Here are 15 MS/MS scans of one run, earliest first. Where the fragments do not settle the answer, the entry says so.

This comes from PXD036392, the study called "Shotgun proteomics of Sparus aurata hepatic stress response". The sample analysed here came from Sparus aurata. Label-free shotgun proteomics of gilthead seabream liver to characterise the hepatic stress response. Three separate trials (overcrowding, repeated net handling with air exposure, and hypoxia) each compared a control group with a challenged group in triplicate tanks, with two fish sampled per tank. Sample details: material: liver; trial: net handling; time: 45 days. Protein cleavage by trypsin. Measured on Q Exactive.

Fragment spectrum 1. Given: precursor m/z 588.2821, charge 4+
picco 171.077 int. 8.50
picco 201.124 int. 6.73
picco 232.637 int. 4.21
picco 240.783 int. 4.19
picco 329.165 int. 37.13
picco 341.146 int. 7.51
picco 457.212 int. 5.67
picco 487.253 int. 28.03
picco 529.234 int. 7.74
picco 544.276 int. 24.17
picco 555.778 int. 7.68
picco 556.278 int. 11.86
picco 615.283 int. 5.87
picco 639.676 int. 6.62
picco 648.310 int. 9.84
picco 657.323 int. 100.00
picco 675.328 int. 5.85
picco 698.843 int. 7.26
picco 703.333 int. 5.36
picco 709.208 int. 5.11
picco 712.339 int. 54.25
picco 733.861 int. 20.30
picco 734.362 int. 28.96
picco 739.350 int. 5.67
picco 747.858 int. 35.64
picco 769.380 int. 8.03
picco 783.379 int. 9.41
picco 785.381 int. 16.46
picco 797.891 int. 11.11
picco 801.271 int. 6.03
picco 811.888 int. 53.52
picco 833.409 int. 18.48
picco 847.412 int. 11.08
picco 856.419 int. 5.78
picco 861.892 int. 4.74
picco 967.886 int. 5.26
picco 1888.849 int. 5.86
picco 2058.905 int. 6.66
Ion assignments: y_5 at 487.253, y_6 at 544.276, y_7 at 657.323, y_7(2+) at 329.165, y_9 at 785.381, y_10 at 856.419, b_5 at 457.212, b_7 at 615.283, b_8 at 712.339, b_9 at 783.379, b_14(2+) at 648.310, b_17(2+) at 747.858, b_19(2+) at 811.888, b_20(2+) at 847.412, b_16-18(2+) at 703.333, b_17-17(2+) at 739.350, P(ox)G internal at 171.077, PGGE internal at 341.146
Interpretation: GGRGETGPAGRP(ox)GEAGAAGAP(ox)GPGGEK (less likely)

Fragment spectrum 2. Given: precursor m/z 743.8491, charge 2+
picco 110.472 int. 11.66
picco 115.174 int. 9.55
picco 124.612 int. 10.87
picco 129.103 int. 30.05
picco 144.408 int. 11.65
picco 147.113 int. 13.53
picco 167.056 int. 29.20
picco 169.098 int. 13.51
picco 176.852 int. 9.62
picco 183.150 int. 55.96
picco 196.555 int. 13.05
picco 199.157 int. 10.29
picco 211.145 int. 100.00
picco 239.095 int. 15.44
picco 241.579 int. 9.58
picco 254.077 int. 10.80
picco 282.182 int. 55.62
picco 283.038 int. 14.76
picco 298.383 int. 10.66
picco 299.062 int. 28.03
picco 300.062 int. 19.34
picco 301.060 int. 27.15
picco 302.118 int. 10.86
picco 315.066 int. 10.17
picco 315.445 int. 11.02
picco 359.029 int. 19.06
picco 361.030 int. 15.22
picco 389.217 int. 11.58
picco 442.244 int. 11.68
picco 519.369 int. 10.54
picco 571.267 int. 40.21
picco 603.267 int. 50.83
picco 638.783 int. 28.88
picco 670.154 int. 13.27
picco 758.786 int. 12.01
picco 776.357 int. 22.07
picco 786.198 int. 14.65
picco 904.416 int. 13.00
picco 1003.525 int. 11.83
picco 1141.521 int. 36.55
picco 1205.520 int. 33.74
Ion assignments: y_1 at 147.113, y_3 at 389.217, y_7 at 776.357, y_8 at 904.416, y_11 at 1205.520, y_11(2+) at 603.267, y_12(2+) at 638.783, b_2 at 211.145, b_3 at 282.182, y_1-18 at 129.103, a_2 at 183.150, P(ox)GM internal at 302.118
Interpretation: PLAP(ox)GMQNGSENQK (about even) / PLAPGM(ox)QNGSENQK (less likely)
The site of the modification is ambiguous.

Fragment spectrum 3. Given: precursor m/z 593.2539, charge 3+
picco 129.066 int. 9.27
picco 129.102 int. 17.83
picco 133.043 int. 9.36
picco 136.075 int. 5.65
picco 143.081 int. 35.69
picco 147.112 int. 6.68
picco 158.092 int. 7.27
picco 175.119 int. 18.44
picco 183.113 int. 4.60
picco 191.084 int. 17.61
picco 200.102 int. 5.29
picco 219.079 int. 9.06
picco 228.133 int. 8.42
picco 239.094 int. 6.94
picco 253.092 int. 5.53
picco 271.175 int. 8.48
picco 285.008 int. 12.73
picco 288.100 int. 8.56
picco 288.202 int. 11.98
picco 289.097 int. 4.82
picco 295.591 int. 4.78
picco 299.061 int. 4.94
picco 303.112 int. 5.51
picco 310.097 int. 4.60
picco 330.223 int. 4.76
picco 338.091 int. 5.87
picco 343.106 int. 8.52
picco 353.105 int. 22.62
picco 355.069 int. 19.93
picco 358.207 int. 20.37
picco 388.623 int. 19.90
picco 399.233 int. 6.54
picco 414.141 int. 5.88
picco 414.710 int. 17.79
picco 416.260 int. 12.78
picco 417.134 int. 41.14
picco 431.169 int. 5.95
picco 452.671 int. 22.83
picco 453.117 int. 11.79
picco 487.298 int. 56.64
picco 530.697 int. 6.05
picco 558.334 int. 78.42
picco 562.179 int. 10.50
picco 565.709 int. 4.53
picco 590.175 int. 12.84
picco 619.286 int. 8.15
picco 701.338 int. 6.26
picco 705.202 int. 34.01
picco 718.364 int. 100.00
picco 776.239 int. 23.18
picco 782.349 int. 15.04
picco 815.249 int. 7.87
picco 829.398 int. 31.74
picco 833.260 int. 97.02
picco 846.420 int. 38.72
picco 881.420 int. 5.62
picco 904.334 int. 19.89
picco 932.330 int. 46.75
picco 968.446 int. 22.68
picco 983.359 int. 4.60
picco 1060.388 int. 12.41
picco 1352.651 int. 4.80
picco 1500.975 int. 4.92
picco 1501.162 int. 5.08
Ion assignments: y_1 at 175.119, y_2 at 288.202, y_3 at 416.260, y_4 at 487.298, y_5 at 558.334, y_6 at 718.364, y_7 at 846.420, b_3 at 338.091, b_4 at 453.117, b_5 at 590.175, b_5(2+) at 295.591, b_6 at 705.202, b_6(2+) at 353.105, b_7 at 776.239, b_7(2+) at 388.623, b_8 at 833.260, b_8(2+) at 417.134, b_9 at 932.330, b_10 at 1060.388, b_10(2+) at 530.697, y_1-17 at 158.092, y_2-17 at 271.175, y_3-17 at 399.233, y_6-17 at 701.338, y_7-17 at 829.398, b_8-18 at 815.249, a_3 at 310.097, a_5 at 562.179, a_9 at 904.334, AG internal at 129.066, AA internal at 143.081, AQ internal at 200.102, VQ internal at 228.133, HD internal at 253.092, QC(cam) internal at 289.097, C(cam)AA internal at 303.112, QC(cam)AA internal at 431.169, imm(C(cam)) at 133.043
Interpretation: C(pyrocam)GHDHDAGVQC(cam)AAQIR (more likely than not)

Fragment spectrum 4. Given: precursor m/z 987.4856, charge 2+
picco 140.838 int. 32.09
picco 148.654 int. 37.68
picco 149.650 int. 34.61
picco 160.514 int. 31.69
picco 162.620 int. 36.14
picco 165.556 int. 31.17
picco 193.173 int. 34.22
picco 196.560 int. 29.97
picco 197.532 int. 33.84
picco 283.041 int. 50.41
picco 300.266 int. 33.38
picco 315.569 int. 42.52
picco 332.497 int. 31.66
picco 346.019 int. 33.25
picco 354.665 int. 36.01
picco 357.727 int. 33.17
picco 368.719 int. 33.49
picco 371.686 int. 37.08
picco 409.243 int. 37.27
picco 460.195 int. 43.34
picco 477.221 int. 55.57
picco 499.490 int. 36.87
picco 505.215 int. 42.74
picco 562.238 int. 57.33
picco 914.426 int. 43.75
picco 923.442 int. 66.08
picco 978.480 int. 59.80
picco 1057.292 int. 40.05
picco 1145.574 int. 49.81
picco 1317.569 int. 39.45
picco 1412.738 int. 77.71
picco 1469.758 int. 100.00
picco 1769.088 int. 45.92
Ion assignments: y_10 at 1145.574, y_13 at 1412.738, y_14 at 1469.758, b_5 at 505.215, b_6 at 562.238, b_13 at 1317.569, b_18(2+) at 914.426, a_5 at 477.221, p-18(2+) at 978.480
Interpretation: VN(-nh3)GNHGPVAETEEPVTGRK (less likely) / VNGN(-nh3)HGPVAETEEPVTGRK (less likely)
The site of the modification is ambiguous.

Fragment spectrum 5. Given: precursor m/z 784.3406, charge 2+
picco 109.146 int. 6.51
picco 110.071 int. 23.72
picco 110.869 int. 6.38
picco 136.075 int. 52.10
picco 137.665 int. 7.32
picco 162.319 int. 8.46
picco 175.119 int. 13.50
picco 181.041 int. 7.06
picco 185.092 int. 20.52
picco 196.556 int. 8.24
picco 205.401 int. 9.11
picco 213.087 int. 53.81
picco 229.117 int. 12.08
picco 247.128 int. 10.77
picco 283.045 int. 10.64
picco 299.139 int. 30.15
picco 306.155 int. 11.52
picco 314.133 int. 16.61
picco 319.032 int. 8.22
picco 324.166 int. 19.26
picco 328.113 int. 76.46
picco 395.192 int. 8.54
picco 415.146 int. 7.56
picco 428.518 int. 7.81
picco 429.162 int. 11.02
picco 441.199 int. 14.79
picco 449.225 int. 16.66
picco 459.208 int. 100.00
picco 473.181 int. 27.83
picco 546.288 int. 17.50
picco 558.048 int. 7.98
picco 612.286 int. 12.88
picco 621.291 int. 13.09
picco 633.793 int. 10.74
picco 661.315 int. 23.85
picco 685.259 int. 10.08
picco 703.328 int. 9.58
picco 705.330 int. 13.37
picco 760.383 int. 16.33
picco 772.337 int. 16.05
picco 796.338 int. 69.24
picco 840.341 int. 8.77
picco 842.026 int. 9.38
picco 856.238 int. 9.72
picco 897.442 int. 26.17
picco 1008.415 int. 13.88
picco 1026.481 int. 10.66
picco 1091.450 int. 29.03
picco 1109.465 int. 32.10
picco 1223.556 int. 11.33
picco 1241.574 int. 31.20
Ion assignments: y_2 at 247.128, y_4 at 459.208, y_7 at 772.337, b_3 at 324.166, b_7 at 796.338, b_9 at 1008.415, b_10 at 1109.465, y_2-18 at 229.117, y_4-18 at 441.199, b_3-18 at 306.155, b_10-18 at 1091.450, PDT internal at 314.133, PDD internal at 328.113, DTPD internal at 429.162, PSC(cam)Q internal at 473.181, PSC(cam)QPD internal at 685.259, imm(H) at 110.071
Interpretation: VSHPSC(cam)QPDTPDDL (highly likely)

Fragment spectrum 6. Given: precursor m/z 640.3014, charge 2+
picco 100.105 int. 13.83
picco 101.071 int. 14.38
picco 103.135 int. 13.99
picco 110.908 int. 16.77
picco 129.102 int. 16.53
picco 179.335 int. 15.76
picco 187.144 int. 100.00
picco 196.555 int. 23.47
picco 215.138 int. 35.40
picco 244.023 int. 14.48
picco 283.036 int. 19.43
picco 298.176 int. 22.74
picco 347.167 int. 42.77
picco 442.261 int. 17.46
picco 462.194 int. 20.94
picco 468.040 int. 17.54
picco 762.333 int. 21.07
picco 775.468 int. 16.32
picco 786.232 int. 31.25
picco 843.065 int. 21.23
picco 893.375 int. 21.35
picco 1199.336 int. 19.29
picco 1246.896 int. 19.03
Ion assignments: y_3 at 347.167, y_4 at 462.194, y_7 at 762.333, y_8 at 893.375, b_2 at 215.138, b_3-18 at 298.176, a_2 at 187.144
Interpretation: TITAMVNSN(deam)GDR (highly likely)

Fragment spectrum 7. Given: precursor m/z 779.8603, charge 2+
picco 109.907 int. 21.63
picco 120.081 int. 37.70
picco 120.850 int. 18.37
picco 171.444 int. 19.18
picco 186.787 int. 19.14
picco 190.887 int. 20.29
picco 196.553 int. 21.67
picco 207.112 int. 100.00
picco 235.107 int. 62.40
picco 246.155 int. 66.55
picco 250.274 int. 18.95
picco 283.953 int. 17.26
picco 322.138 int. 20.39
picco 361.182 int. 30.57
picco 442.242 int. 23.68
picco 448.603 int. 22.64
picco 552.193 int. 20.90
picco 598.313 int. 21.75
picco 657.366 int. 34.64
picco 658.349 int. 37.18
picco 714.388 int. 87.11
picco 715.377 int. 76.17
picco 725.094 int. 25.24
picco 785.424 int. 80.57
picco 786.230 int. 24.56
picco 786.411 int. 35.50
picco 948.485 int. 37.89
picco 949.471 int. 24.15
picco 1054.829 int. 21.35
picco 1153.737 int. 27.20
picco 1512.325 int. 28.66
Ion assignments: y_2 at 246.155, y_3 at 361.182, y_6 at 658.349, y_7 at 715.377, y_8 at 786.411, y_9 at 949.471, b_2 at 235.107, b_3 at 322.138, a_2 at 207.112, imm(F) at 120.081
Interpretation: SFSSNSYAGPSIN(deam)AR (highly likely)

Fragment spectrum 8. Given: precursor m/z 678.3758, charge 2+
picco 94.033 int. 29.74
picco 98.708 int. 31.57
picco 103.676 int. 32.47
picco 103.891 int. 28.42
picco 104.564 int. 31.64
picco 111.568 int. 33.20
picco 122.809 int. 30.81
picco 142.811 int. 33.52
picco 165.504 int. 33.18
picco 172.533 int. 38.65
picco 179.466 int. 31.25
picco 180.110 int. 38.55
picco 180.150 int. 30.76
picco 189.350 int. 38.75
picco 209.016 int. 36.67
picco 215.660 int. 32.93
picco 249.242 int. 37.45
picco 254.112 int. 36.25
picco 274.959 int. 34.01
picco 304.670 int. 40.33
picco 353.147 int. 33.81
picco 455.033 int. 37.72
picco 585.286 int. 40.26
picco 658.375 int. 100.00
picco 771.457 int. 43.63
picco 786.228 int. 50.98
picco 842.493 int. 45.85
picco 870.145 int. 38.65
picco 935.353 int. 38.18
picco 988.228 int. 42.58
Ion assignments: y_6 at 658.375, y_7 at 771.457, y_8 at 842.493, b_6 at 585.286, b_3-18 at 254.112
Interpretation: PSSLEAIPSVVEK (more likely than not)

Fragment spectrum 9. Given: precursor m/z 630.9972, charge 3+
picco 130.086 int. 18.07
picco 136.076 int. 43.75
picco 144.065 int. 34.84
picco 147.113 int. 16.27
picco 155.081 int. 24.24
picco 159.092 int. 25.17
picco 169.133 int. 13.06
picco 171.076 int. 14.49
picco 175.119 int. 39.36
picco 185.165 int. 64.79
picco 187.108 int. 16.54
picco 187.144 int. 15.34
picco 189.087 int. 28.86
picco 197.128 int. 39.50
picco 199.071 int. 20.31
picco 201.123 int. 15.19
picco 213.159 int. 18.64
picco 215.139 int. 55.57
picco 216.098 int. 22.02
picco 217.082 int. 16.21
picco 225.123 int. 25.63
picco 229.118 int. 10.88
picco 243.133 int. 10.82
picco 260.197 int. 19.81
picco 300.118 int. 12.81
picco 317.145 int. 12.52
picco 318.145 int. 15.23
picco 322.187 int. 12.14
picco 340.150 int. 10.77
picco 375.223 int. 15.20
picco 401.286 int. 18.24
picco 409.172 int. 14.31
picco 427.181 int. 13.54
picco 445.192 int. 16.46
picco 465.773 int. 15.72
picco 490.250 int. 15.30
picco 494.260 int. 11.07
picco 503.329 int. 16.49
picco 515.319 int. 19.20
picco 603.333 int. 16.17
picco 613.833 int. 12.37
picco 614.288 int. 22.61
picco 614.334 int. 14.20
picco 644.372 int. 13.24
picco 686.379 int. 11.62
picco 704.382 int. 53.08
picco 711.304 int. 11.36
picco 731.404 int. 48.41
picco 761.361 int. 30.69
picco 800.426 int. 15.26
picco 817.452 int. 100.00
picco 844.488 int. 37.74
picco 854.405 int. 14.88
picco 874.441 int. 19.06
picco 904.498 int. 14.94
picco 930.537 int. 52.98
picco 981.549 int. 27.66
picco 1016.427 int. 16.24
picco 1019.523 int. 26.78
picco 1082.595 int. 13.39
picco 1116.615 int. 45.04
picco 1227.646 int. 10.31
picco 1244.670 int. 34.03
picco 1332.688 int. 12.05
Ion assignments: y_1 at 175.119, y_4 at 503.329, y_7 at 817.452, y_8 at 930.537, y_8(2+) at 465.773, y_9 at 1116.615, y_10 at 1244.670, b_2 at 217.082, y_7-17 at 800.426, y_10-17 at 1227.646, y_10-18(2+) at 613.833, y_10-17(2+) at 614.334, b_2-18 at 199.071, b_3-18 at 300.118, a_2 at 189.087, TTN internal at 317.145, imm(W) at 159.092
Interpretation: DTTNTIQWLGQESLKR via the M+1 peak (highly likely)

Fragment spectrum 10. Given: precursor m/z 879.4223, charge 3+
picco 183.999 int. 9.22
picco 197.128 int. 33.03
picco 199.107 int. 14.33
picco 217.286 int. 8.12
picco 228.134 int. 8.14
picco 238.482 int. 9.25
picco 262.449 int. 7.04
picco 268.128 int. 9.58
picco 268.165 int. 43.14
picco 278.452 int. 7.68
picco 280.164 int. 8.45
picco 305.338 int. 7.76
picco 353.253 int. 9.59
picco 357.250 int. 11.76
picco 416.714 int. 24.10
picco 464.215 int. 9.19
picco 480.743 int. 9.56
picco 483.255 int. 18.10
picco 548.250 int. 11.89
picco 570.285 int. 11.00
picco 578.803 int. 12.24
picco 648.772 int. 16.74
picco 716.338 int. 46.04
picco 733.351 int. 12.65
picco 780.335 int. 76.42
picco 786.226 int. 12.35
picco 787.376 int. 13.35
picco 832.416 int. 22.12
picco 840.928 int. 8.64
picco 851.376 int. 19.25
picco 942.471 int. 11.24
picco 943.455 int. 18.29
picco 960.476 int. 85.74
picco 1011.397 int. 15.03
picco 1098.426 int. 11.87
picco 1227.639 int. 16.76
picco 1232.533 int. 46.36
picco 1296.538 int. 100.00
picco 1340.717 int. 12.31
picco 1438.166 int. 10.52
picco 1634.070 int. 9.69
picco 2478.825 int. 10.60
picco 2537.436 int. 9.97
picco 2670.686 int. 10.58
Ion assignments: y_7 at 780.335, y_8 at 851.376, y_9 at 1011.397, y_10 at 1098.426, y_12 at 1296.538, y_12(2+) at 648.772, b_5 at 483.255, b_6 at 570.285, b_7 at 733.351, b_8 at 832.416, b_9 at 960.476, b_12 at 1227.639, b_13 at 1340.717, y_5-64 at 548.250, y_7-64 at 716.338, y_8-64 at 787.376, y_12-64 at 1232.533, b_9-18 at 942.471, b_9-17 at 943.455, a_3 at 228.134, PV internal at 197.128, PT internal at 199.107, PVA internal at 268.165, NSYV internal at 464.215
Interpretation: PASLNSYVQPVALPTSC(cam)APAGTM(ox)C(cam)K (more likely than not) / PASLNSYVQPVALPTSC(cam)AP(ox)AGTMC(cam)K (less likely)
The site of the modification is ambiguous.

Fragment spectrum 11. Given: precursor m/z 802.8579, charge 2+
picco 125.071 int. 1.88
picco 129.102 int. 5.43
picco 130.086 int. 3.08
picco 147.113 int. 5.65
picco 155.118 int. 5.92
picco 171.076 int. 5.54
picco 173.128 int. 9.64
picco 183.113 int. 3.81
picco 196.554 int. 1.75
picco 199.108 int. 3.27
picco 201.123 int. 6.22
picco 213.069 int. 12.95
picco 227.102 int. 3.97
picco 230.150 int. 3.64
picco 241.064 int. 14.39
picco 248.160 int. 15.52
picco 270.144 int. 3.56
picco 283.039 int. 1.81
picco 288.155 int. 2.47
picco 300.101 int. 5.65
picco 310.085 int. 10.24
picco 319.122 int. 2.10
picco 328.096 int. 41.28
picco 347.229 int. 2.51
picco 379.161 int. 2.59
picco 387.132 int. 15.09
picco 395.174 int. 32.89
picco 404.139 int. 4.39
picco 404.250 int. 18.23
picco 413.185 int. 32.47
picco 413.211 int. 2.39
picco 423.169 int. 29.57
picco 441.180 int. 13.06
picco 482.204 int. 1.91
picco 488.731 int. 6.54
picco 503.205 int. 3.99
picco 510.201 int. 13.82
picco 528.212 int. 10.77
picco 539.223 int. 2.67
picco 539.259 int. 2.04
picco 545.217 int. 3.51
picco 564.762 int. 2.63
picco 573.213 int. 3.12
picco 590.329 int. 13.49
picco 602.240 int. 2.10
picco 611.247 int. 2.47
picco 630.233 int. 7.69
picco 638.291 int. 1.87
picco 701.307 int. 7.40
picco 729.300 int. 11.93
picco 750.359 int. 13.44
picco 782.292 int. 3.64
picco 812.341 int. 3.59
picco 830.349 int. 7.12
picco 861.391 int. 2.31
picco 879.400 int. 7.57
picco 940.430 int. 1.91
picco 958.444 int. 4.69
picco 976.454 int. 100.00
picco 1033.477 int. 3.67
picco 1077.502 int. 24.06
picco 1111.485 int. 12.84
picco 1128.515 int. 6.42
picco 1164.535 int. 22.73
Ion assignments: y_1 at 147.113, y_2 at 248.160, y_3 at 347.229, y_4 at 404.250, y_5 at 590.329, y_6 at 750.359, y_7 at 879.400, y_8 at 976.454, y_8(2+) at 488.731, y_9 at 1077.502, y_9(2+) at 539.259, y_10 at 1164.535, b_2 at 241.064, b_3 at 328.096, b_4 at 441.180, b_5 at 528.212, y_1-18 at 129.102, y_1-17 at 130.086, y_2-18 at 230.150, y_7-18 at 861.391, y_8-18 at 958.444, b_3-18 at 310.085, b_4-18 at 423.169, b_5-18 at 510.201, b_6-18 at 611.247, a_2 at 213.069, a_3 at 300.101, a_4 at 413.185, SL-28 internal at 173.128, SL-18 internal at 183.113, TP internal at 199.108, SL internal at 201.123, PE internal at 227.102, SLS-18 internal at 270.144, SLS internal at 288.155, PEC(cam) internal at 387.132, C(cam)WG internal at 404.139, C(cam)WGV internal at 503.205, PEC(cam)W internal at 573.213, PEC(cam)WG internal at 630.233, PEC(cam)WGV internal at 729.300
Interpretation: C(pyrocam)PSLSTPEC(cam)WGVTK (more likely than not)

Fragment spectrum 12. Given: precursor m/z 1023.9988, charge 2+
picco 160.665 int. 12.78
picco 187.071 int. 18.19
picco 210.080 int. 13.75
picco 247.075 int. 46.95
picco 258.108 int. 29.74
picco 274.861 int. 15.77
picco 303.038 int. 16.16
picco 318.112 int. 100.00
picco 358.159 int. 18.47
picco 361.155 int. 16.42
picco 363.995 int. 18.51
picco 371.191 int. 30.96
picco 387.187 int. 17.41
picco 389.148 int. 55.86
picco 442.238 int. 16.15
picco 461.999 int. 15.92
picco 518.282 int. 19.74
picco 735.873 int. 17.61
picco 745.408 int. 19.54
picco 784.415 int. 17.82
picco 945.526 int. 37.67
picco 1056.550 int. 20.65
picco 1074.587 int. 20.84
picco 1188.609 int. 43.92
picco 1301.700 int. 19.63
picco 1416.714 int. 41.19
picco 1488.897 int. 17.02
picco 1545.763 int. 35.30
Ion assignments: y_4 at 518.282, y_6 at 745.408, y_8 at 945.526, y_10 at 1188.609, y_11 at 1301.700, y_12 at 1416.714, y_13 at 1545.763, b_2 at 247.075, b_3 at 318.112, b_4 at 389.148, y_3-18 at 387.187, y_9-17 at 1056.550, a_4 at 361.155, DA internal at 187.071, DAA internal at 258.108, IED internal at 358.159, DAAI internal at 371.191
Interpretation: MDAAIEDLN(deam)QSLNLLEEK (highly likely) / MDAAIEDLNQ(deam)SLNLLEEK (less likely)
The site of the modification is ambiguous.

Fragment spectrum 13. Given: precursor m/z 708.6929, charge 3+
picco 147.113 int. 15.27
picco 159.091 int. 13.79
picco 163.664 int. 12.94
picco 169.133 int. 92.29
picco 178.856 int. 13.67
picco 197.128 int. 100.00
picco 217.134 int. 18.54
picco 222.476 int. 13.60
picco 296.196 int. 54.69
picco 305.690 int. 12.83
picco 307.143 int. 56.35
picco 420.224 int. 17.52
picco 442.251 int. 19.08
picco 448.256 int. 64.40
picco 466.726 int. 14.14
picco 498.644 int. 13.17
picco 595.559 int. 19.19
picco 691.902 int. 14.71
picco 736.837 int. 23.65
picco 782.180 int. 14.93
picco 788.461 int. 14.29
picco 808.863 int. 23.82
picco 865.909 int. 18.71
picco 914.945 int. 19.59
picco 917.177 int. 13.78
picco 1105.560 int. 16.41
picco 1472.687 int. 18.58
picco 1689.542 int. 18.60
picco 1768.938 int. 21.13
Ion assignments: y_1 at 147.113, y_2 at 307.143, y_3 at 420.224, y_12(2+) at 736.837, y_14(2+) at 808.863, y_16(2+) at 914.945, b_2 at 197.128, b_3 at 296.196, y_9-18 at 1105.560, a_2 at 169.133
Interpretation: VPVVLGSPDDVQEYLAIC(cam)K, carrying a sodium ion in place of a proton (+21.982 Da) at an undetermined site (about even)

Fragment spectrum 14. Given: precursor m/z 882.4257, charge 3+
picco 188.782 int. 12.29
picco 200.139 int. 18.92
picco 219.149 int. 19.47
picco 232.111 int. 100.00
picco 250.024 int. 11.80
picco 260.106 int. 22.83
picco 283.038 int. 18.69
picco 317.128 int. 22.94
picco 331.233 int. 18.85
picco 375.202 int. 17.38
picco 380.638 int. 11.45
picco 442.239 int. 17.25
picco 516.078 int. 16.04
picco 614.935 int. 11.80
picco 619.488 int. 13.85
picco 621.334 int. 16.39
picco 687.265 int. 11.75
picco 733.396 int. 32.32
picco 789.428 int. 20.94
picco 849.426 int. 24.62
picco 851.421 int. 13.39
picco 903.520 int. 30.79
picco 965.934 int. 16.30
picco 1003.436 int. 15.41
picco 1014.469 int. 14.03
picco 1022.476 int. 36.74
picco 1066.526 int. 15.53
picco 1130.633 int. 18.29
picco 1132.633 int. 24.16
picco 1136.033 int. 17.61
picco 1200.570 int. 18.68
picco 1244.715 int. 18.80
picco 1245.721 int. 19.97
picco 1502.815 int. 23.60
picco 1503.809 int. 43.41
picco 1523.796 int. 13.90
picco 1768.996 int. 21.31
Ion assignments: y_5 at 621.334, y_7 at 849.426, y_17(2+) at 965.934, y_18(2+) at 1022.476, y_20(2+) at 1136.033, b_3 at 375.202, a_2 at 219.149
Interpretation: FVQNIINTEINSATDNPMVFAER, carrying a sodium ion in place of a proton (+21.982 Da) at an undetermined site (about even)

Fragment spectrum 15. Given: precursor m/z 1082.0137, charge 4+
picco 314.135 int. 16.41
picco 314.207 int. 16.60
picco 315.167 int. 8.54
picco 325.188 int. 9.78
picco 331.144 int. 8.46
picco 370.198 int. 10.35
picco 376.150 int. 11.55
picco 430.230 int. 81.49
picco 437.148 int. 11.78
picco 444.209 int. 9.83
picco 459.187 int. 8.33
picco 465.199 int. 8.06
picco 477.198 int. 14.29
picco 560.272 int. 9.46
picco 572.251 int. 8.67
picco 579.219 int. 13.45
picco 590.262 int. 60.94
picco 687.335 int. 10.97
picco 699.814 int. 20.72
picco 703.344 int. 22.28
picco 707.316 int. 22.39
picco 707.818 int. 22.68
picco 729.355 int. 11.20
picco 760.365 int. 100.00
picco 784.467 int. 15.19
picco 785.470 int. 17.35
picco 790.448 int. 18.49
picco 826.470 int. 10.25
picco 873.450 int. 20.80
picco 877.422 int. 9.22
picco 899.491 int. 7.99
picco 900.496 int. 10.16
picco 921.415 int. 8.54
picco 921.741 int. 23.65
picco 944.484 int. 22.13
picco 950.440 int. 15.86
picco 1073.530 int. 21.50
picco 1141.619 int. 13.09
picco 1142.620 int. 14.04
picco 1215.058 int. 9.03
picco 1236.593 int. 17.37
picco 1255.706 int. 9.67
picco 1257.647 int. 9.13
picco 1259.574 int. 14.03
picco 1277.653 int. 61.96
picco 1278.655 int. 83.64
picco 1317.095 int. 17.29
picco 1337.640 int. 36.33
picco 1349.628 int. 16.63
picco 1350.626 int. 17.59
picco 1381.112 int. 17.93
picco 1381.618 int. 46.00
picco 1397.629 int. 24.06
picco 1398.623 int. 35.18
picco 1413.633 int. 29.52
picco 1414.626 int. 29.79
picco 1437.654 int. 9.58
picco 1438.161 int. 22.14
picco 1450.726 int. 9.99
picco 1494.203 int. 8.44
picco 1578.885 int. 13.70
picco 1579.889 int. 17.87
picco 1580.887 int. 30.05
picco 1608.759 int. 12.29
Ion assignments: y_4 at 430.230, y_5 at 590.262, y_6 at 703.344, y_7 at 760.365, y_8 at 873.450, y_9 at 944.484, y_10 at 1073.530, y_11 at 1236.593, y_12 at 1337.640, y_13 at 1450.726, b_3 at 437.148, b_5 at 579.219, b_8 at 877.422, b_23(2+) at 1259.574, b_25(2+) at 1381.112, b_26(2+) at 1437.654, b_27(2+) at 1494.203, y_3-18 at 315.167, y_5-18 at 572.251, b_22-18(2+) at 1215.058, GLC(cam) internal at 331.144, TYEA internal at 465.199, b_25(2+)+i at 1381.618, b_26(2+)+i at 1438.161
Interpretation: C(cam)FEAAGLKPGDVDVVELHDC(cam)FSANELITYEALGLC(cam)PEGK via the M+1 peak (highly likely)